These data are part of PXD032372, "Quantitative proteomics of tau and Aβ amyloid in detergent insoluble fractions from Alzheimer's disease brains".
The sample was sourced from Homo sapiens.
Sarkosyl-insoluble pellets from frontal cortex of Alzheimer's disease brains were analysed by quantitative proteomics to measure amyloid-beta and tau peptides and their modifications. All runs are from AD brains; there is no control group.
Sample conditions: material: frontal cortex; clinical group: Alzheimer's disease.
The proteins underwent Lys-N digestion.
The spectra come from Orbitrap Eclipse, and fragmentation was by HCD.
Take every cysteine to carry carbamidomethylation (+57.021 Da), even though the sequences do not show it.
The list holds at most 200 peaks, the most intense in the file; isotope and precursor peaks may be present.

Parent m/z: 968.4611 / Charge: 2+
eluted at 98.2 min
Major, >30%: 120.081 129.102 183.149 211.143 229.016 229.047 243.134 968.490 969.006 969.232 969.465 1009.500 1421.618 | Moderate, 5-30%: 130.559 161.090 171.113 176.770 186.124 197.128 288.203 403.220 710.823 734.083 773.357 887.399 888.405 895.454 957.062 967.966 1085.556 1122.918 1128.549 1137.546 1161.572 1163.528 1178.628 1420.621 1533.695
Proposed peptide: KEADESLNFEEQILEAA [very likely]
Mods: none | Elemental formula: C83H130N20O33 | Explained intensity: 22% | Bonds covered: 6 of 16 | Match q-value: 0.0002 | Source protein: Talin-1 (TLN1, Q9Y490) | Taxon: Homo sapiens | Neutral mass: 1934.908 Da
Peak identities: 161.09 y_2; 403.22 y_4; 773.36 b_7; 887.40 b_8; 1163.53 b_10; 1420.62 b_12; 710.82 b_12++; 1533.70 b_13; 120.08 Imm-F; 888.41 b_8 isotope; 1421.62 b_12 isotope